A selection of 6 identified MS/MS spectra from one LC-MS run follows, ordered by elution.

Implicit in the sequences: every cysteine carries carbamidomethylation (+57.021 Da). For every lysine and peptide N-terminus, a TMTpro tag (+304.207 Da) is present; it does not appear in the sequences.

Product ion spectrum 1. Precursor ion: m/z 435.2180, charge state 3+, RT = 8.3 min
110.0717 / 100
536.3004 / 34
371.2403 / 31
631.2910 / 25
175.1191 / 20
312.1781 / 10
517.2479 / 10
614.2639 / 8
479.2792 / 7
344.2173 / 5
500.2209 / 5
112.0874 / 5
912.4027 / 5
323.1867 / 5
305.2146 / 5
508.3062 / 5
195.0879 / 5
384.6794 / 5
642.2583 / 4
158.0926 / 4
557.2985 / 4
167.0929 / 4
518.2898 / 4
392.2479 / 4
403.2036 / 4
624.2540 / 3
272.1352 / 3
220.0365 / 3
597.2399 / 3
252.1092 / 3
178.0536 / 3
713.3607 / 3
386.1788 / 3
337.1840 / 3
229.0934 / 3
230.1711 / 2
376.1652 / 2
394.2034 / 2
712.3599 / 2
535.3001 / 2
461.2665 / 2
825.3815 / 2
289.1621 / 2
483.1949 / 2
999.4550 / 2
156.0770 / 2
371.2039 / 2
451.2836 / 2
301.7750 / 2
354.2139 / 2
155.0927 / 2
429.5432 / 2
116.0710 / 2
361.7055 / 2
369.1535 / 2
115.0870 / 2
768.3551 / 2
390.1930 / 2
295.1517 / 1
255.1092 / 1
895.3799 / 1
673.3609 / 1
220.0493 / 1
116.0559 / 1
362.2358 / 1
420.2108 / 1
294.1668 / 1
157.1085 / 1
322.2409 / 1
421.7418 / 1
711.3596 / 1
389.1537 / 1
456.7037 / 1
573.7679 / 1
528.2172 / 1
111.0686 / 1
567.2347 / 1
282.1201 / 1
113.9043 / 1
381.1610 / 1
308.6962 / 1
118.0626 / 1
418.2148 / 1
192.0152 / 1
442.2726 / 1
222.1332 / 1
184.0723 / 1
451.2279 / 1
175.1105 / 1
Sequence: SSGHNNNNR
Posterior probability: 99%
Mods: only the fixed ones | Share of listed intensity explained: 69% | Neutral mass: 1302.632 Da
Explained peaks:
* 175.1191 = y_1
* 289.1621 = y_2
* 403.2036 = y_3
* 517.2479 = y_4
* 631.2910 = y_5
* 768.3551 = y_6
* 384.6794 = y_6^2+
* 825.3815 = y_7
* 912.4027 = y_8
* 456.7037 = y_8^2+
* 392.2479 = b_1
* 479.2792 = b_2
* 536.3004 = b_3
* 673.3609 = b_4
* 337.1840 = b_4^2+
* 394.2034 = b_5^2+
* 451.2279 = b_6^2+
* 157.1085 = y_1-H2O
* 158.0926 = y_1-NH3
* 272.1352 = y_2-NH3
* 386.1788 = y_3-NH3
* 500.2209 = y_4-NH3
* 614.2639 = y_5-NH3
* 376.1652 = y_6-NH3^2+
* 895.3799 = y_8-NH3
* 461.2665 = b_2-H2O
* 518.2898 = b_3-H2O
* 451.2836 = a_2
* 508.3062 = a_3
* 429.5432 = precursor-NH3^3+
* 167.0929 = internal-GH-CO
* 195.0879 = internal-GH
* 229.0934 = internal-NN
* 252.1092 = internal-HN
* 282.1201 = internal-SGH
* 110.0717 = immonium H
* 112.0874 = immonium R-NH3
* 305.2146 = whole tag

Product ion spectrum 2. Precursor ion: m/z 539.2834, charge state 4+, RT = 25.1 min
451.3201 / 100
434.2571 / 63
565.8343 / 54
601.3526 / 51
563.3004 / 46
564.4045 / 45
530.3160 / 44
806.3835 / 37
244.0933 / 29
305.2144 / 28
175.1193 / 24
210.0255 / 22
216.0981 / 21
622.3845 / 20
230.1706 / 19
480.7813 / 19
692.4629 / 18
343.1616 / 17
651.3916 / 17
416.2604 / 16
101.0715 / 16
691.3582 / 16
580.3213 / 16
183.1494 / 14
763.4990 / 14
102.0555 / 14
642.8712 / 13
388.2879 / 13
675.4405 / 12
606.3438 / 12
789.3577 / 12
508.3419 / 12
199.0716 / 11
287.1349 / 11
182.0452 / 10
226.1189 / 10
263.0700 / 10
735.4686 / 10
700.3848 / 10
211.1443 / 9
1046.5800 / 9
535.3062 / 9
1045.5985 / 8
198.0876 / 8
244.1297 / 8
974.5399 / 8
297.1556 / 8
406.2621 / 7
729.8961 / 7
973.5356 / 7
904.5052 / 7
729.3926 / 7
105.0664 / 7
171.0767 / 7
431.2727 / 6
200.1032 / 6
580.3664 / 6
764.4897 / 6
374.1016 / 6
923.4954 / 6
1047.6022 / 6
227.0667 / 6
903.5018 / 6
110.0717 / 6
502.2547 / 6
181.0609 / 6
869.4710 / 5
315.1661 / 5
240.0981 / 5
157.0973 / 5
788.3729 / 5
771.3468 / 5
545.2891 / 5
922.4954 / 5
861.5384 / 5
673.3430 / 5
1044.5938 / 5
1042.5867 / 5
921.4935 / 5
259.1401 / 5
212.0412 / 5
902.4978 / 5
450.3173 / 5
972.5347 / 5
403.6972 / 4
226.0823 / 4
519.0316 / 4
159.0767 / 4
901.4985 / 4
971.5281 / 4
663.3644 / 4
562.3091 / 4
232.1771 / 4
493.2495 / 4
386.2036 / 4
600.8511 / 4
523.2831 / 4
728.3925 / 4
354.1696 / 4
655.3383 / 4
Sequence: EEQDM[Oxidation]AAVESHKR
Posterior probability: 99%
Mods: oxidation on M5 | Share of listed intensity explained: 38% | Neutral mass: 2153.104 Da
Explained peaks:
* 175.1193 = y_1
* 416.2604 = y_4^2+
* 480.7813 = y_5^2+
* 530.3160 = y_6^2+
* 565.8343 = y_7^2+
* 601.3526 = y_8^2+
* 434.2571 = b_1
* 563.3004 = b_2
* 691.3582 = b_3
* 806.3835 = b_4
* 545.2891 = b_2-H2O
* 673.3430 = b_3-H2O
* 788.3729 = b_4-H2O
* 789.3577 = b_4-NH3
* 406.2621 = a_1
* 535.3062 = a_2
* 663.3644 = a_3
* 523.2831 = precursor-CH4SO^4+
* 101.0715 = immonium Q
* 102.0555 = immonium E
* 110.0717 = immonium H
* 305.2144 = whole tag

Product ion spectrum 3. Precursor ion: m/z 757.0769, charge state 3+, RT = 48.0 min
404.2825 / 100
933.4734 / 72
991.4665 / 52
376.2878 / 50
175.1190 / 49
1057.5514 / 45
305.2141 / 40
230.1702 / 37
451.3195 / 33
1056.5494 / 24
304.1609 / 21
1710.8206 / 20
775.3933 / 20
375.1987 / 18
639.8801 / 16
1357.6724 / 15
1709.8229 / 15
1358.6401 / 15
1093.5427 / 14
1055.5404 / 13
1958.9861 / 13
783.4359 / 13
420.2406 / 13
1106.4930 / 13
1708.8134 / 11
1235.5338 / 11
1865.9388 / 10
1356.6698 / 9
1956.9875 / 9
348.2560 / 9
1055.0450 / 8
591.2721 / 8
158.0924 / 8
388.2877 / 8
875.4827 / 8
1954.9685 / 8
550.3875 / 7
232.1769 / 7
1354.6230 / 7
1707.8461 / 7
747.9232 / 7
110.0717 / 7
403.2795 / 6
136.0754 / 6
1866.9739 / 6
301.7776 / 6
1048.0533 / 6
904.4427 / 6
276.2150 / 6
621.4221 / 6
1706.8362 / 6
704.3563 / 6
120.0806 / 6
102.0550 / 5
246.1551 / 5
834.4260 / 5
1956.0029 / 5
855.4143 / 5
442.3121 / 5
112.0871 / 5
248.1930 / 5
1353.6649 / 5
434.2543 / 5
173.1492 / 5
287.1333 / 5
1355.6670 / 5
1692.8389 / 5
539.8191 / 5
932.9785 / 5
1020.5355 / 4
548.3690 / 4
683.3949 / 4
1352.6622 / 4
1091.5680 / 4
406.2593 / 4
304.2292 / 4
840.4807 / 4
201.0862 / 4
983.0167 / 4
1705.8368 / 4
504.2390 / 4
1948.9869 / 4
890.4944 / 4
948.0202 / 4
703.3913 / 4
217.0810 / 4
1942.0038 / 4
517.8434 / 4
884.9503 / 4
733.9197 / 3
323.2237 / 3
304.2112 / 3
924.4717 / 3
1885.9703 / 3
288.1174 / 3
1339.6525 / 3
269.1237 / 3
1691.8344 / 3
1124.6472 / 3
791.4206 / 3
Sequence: VPTKEDSEALSEAER
Posterior probability: 99%
Mods: only the fixed ones | Share of listed intensity explained: 52% | Neutral mass: 2268.209 Da
Explained peaks:
* 175.1190 = y_1
* 304.1609 = y_2
* 375.1987 = y_3
* 504.2390 = y_4
* 591.2721 = y_5
* 704.3563 = y_6
* 775.3933 = y_7
* 904.4427 = y_8
* 991.4665 = y_9
* 1106.4930 = y_10
* 1235.5338 = y_11
* 834.4260 = y_12^2+
* 884.9503 = y_13^2+
* 1865.9388 = y_14
* 933.4734 = y_14^2+
* 404.2825 = b_1
* 517.8434 = b_4^2+
* 639.8801 = b_6^2+
* 683.3949 = b_7^2+
* 747.9232 = b_8^2+
* 783.4359 = b_9^2+
* 948.0202 = b_12^2+
* 1048.0533 = b_14^2+
* 158.0924 = y_1-NH3
* 287.1333 = y_2-NH3
* 924.4717 = y_14-H2O^2+
* 376.2878 = a_1
* 201.0862 = internal-EA
* 217.0810 = internal-SE
* 288.1174 = internal-SEA
* 875.4827 = internal-PTKED
* 102.0550 = immonium E
* 112.0871 = immonium R-NH3
* 305.2141 = whole tag

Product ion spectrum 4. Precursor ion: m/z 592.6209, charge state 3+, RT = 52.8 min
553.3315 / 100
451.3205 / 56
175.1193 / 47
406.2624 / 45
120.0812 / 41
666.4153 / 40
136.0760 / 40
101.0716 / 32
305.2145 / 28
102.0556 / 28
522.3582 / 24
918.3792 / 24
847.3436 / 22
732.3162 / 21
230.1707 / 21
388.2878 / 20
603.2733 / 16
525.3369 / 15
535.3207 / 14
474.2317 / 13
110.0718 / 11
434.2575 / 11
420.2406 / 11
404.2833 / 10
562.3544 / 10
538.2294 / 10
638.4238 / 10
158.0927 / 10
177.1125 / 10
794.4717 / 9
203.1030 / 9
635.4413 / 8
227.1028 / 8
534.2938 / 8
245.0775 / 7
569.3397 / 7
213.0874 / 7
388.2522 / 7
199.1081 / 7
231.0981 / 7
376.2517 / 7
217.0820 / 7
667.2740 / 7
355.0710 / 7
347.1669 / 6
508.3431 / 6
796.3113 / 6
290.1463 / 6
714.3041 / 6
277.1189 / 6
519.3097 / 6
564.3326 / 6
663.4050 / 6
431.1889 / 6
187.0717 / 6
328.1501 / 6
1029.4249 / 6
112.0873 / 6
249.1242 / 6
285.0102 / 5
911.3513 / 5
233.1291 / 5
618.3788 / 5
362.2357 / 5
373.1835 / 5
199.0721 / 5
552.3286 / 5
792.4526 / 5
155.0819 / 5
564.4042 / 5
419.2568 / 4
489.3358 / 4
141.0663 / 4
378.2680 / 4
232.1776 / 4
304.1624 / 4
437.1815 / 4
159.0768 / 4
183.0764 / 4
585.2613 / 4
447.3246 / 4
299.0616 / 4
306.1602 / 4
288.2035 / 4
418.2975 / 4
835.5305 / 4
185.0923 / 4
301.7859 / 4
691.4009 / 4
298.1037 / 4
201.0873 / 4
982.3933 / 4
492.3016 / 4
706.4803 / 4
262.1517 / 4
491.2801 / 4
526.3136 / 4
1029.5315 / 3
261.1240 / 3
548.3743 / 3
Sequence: TFLQADEETM[Oxidation]DR
Posterior probability: 99%
Mods: oxidation on M10 | Share of listed intensity explained: 51% | Neutral mass: 1774.841 Da
Explained peaks:
* 175.1193 = y_1
* 290.1463 = y_2
* 437.1815 = y_3
* 538.2294 = y_4
* 667.2740 = y_5
* 796.3113 = y_6
* 406.2624 = b_1
* 553.3315 = b_2
* 666.4153 = b_3
* 794.4717 = b_4
* 158.0927 = y_1-NH3
* 373.1835 = y_3-CH4SO
* 474.2317 = y_4-CH4SO
* 603.2733 = y_5-CH4SO
* 732.3162 = y_6-CH4SO
* 847.3436 = y_7-CH4SO
* 918.3792 = y_8-CH4SO
* 535.3207 = b_2-H2O
* 378.2680 = a_1
* 525.3369 = a_2
* 638.4238 = a_3
* 101.0716 = immonium Q
* 102.0556 = immonium E
* 112.0873 = immonium R-NH3
* 120.0812 = immonium F
* 305.2145 = whole tag

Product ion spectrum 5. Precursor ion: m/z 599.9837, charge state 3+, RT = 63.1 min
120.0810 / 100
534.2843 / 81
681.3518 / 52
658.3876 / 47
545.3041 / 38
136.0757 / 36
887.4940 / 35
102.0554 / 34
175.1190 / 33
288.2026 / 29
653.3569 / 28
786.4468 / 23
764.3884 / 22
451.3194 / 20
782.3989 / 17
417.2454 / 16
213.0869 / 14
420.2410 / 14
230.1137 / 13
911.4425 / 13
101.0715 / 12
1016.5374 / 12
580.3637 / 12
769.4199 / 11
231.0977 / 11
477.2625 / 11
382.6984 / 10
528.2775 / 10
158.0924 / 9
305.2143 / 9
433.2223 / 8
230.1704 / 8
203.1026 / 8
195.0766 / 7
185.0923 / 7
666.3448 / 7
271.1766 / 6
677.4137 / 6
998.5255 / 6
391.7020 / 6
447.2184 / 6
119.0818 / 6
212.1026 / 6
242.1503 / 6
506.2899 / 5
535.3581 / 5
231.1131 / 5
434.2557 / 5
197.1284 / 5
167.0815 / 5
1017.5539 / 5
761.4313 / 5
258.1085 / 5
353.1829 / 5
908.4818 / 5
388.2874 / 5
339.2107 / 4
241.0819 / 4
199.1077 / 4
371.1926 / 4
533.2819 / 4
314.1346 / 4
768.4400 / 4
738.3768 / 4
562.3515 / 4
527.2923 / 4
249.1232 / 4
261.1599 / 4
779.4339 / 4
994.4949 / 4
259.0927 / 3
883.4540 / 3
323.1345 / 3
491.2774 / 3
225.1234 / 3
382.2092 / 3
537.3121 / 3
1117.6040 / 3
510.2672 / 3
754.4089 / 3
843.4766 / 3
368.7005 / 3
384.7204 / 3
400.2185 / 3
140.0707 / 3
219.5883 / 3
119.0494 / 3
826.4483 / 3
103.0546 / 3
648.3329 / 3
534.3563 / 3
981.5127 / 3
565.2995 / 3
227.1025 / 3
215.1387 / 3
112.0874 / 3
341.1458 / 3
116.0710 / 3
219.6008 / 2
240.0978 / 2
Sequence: DGGFTETQLQELR
Posterior probability: 99%
Mods: only the fixed ones | Share of listed intensity explained: 73% | Neutral mass: 1796.929 Da
Explained peaks:
* 175.1190 = y_1
* 288.2026 = y_2
* 417.2454 = y_3
* 545.3041 = y_4
* 658.3876 = y_5
* 786.4468 = y_6
* 887.4940 = y_7
* 1016.5374 = y_8
* 420.2410 = b_1
* 477.2625 = b_2
* 534.2843 = b_3
* 681.3518 = b_4
* 782.3989 = b_5
* 911.4425 = b_6
* 158.0924 = y_1-NH3
* 271.1766 = y_2-NH3
* 400.2185 = y_3-NH3
* 527.2923 = y_4-H2O
* 528.2775 = y_4-NH3
* 768.4400 = y_6-H2O
* 769.4199 = y_6-NH3
* 384.7204 = y_6-H2O^2+
* 998.5255 = y_8-H2O
* 764.3884 = b_5-H2O
* 506.2899 = a_3
* 653.3569 = a_4
* 754.4089 = a_5
* 203.1026 = internal-TE-CO
* 212.1026 = internal-TQ-H2O
* 213.0869 = internal-TE-H2O
* 230.1137 = internal-TQ
* 231.0977 = internal-TE
* 231.1131 = internal-FT-H2O
* 240.0978 = internal-QE-H2O
* 242.1503 = internal-QL
* 249.1232 = internal-FT
* 258.1085 = internal-QE
* 353.1829 = internal-LQE-H2O
* 371.1926 = internal-LQE
* 101.0715 = immonium Q
* 102.0554 = immonium E
* 112.0874 = immonium R-NH3
* 120.0810 = immonium F
* 305.2143 = whole tag

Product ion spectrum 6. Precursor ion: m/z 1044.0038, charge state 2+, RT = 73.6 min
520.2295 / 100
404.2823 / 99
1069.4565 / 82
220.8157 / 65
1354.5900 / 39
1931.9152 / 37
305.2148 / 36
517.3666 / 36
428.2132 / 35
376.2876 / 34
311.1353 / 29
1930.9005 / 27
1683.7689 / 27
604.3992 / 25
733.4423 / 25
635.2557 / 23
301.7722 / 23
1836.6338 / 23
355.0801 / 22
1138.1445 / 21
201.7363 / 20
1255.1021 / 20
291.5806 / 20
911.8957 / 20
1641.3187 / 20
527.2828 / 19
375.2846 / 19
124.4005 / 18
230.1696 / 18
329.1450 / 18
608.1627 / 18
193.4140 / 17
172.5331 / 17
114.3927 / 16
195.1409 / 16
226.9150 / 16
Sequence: VISELGDSAFEDQCGR
Posterior probability: 90%
Mods: only the fixed ones | Share of listed intensity explained: 34% | Neutral mass: 2085.993 Da
Explained peaks:
* 520.2295 = y_4
* 635.2557 = y_5
* 404.2823 = b_1
* 517.3666 = b_2
* 604.3992 = b_3
* 733.4423 = b_4
* 376.2876 = a_1
* 305.2148 = whole tag

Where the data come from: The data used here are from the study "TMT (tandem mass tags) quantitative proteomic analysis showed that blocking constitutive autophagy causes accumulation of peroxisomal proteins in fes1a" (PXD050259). Species sampled: Arabidopsis thaliana. Conditions of this sample: material: seedlings; medium: MS solid medium. Proteins were proteolysed with trypsin. Tandem mass spectra were obtained on Q Exactive HF by means of HCD fragmentation.